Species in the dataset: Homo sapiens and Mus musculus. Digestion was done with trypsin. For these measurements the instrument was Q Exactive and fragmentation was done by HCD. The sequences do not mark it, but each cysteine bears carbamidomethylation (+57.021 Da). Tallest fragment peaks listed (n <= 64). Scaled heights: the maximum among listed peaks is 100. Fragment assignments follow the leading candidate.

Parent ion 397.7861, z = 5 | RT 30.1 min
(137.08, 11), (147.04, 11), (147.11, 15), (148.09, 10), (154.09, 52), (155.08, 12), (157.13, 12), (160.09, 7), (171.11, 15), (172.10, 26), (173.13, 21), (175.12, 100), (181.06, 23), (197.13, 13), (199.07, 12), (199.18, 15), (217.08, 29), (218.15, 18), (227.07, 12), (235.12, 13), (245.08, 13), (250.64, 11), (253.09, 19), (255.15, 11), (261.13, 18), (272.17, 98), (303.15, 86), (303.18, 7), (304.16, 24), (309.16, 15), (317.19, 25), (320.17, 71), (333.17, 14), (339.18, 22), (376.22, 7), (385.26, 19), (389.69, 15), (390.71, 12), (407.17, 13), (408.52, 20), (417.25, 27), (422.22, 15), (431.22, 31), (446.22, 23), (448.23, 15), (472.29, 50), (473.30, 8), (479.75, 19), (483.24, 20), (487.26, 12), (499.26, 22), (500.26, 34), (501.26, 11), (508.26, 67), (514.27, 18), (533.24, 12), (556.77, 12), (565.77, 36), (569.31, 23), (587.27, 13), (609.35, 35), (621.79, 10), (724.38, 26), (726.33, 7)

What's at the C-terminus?
Arginine, symbol R.

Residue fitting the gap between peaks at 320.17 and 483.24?
They sit 163.07 apart, and that matches tyrosine (Y) (residue mass 163.06).

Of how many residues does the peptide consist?
Residue count: 16.

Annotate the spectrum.
175.12 [y1 +R], 272.17 [y2 +P], 385.26 [y3 +L], 472.29 [y4 +S], 609.35 [y5 +H], 724.38 [y6 +D], 431.22 [y7++ +H], 479.75 [y8++ +P], 508.26 [y9++ +G], 339.18 [y9+++], 565.77 [y10++ +D], 320.17 [b2 +YR], 483.24 [b3 +Y], 726.33 [b5 +QD], 255.15 [y2-NH3], 422.22 [y7-H2O++], 499.26 [y9-H2O++], 556.77 [y10-H2O++], 621.79 [y11-NH3++], 303.15 [b2-NH3], 155.08 [int GP], 217.08 [int DE-CO], 227.07 [int DE-H2O], 235.12 [int PH], 245.08 [int DE], 253.09 [int HD], 407.17 [int DGPH], 448.23 [int RYQ]

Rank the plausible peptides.
YRYQDEDGPHDHSLPR [0.99]